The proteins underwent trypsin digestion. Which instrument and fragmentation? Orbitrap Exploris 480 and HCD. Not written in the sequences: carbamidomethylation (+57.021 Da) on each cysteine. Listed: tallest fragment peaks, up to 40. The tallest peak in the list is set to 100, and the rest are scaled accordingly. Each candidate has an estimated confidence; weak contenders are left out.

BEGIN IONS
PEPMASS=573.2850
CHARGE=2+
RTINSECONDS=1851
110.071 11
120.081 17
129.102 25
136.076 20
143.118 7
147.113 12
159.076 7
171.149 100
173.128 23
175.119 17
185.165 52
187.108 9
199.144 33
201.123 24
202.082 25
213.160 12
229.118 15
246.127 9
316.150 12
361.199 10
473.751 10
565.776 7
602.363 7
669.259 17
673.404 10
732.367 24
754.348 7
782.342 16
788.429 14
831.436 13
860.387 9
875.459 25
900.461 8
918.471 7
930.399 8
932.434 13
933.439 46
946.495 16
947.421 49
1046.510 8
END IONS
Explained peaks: 860.387 = y8 | 947.421 = y9 +S | 1046.510 = y10 +V | 199.144 = b2 +VV | 930.399 = y9-NH3 | 171.149 = a2 | 202.082 = int. SGG | 110.071 = immonium H | 120.081 = immonium F
Putative peptide: VVSGGTDNHLF
Probability correct: 0.65